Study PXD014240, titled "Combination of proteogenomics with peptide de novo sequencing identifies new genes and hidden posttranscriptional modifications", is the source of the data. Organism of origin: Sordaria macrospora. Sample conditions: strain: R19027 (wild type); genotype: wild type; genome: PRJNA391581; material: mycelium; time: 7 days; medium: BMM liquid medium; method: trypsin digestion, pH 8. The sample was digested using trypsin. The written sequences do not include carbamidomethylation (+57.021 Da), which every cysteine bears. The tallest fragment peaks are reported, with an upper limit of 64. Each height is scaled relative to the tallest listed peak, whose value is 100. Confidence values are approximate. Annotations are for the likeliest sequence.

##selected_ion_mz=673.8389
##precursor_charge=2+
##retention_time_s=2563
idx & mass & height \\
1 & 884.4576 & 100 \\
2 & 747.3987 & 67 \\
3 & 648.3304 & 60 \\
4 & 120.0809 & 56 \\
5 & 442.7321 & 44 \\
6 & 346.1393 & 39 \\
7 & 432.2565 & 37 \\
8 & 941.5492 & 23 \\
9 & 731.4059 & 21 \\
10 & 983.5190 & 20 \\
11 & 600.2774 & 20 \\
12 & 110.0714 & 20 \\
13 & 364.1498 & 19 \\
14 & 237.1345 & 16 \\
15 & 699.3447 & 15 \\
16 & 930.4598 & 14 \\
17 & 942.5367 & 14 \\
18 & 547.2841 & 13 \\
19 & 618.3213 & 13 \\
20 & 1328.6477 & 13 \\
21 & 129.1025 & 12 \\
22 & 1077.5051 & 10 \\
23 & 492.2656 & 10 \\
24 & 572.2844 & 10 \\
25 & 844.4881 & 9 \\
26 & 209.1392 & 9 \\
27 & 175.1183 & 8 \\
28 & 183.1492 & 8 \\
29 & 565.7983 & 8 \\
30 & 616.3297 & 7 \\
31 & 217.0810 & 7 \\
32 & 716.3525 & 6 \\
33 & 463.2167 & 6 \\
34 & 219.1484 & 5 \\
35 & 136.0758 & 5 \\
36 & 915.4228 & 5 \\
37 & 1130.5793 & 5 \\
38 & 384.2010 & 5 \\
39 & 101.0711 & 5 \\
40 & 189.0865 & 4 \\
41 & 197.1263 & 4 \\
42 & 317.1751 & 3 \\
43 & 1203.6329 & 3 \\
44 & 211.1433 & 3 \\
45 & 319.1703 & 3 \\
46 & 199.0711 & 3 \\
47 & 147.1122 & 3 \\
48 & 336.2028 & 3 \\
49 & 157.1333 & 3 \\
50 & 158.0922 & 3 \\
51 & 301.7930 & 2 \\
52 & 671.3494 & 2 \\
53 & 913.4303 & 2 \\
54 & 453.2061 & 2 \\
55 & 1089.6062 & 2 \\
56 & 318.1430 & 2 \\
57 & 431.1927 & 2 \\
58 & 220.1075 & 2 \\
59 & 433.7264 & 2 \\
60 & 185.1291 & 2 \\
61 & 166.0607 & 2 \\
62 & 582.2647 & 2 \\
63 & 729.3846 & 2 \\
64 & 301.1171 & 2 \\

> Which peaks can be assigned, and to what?
y1+ +R = 175.1183 | y3+ +SG = 319.1703 | y4+ +L = 432.2565 | y5+ +D = 547.2841 | y6+ +T = 648.3304 | y7+ +V = 747.3987 | y8+ +H = 884.4576 | y8++ = 442.7321 | y9+ +V = 983.5190 | y9++ = 492.2656 | y10+ +F = 1130.5793 | y10++ = 565.7983 | y11++ +T = 616.3297 | b2+ +DT = 217.0810 | b3+ +F = 364.1498 | b4+ +V = 463.2167 | b5+ +H = 600.2774 | b6+ +V = 699.3447 | b8+ +TD = 915.4228 | y1-NH3+ = 158.0922 | y7-H2O+ = 729.3846 | y8-H2O++ = 433.7264 | b2-H2O+ = 199.0711 | b3-H2O+ = 346.1393 | b5-H2O+ = 582.2647 | a2+ = 189.0865 | a5+ = 572.2844 | a6+ = 671.3494 | int. VH-CO = 209.1392 | int. VH = 237.1345 | int. VHV = 336.2028 | int. FVH = 384.2010 | int. HVTD = 453.2061 | imm H = 110.0714 | imm F = 120.0809

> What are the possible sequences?
DTFVHVTDLSGR
How sure: near certain
Competing matches: none

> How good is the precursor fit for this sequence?
The error is +0.5 ppm relative to the theoretical m/z of 673.8386.